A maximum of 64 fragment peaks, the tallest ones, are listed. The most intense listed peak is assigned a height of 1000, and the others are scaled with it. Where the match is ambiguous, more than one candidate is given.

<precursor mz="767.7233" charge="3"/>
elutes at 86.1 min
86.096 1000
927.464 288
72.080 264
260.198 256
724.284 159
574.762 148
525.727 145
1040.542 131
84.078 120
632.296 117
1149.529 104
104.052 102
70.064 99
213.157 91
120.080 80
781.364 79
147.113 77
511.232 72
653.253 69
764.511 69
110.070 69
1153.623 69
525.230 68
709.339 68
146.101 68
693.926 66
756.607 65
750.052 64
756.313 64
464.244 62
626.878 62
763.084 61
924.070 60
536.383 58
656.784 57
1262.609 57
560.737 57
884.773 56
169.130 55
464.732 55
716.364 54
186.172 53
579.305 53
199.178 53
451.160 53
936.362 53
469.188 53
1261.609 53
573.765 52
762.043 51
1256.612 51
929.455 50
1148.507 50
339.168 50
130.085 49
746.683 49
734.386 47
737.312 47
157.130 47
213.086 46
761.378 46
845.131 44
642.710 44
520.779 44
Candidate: GDHDDIAPDLVIIPNHGFDLK
Probability: 0.99
PTMs: none; Monoisotopic mass: 2300.1437 Da; Error: +1.9 ppm; Explained intensity: 58%; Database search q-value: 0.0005; Taxon: Haloferax mediterranei; Observed mass: 2300.148 Da
Interpreted peaks: 147.113 y1 | 260.198 y2 | 579.305 y5 | 716.364 y6 | 927.464 y8 | 464.244 y8^2 | 1040.542 y9 | 520.779 y9^2 | 1153.623 y10 | 653.253 b6 | 724.284 b7 | 936.362 b9 | 525.230 b10^2 | 1148.507 b11 | 574.762 b11^2 | 1261.609 b12 | 130.085 y1-NH3 | 762.043 precursor-NH3^3 | 213.086 int. PD | 213.157 int. LV | 70.064 imm. P | 72.080 imm. V | 86.096 imm. L/I | 110.070 imm. H | 120.080 imm. F | 1262.609 b12+i

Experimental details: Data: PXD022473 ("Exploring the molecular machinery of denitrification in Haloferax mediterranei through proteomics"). The sample derives from Haloferax mediterranei ATCC 33500. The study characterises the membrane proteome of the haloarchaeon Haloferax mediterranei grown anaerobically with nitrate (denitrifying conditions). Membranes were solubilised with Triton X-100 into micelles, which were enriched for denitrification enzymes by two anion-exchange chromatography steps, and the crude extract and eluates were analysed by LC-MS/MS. Sample conditions: strain: R-4 (ATCC 33500); material: membrane fraction (detergent micelles); genotype: wild type; treatment: anaerobic with 50 mM nitrate (denitrifying); time: 6 days anaerobic incubation; medium: 20% salt water with 0.5% yeast extract; extract: Triton X-100 solubilised membrane proteins; method: reversed-phase peptide LC, positive ESI QTOF, Auto MS/MS. Peptides were produced with trypsin as the protease. Fragmentation = CID.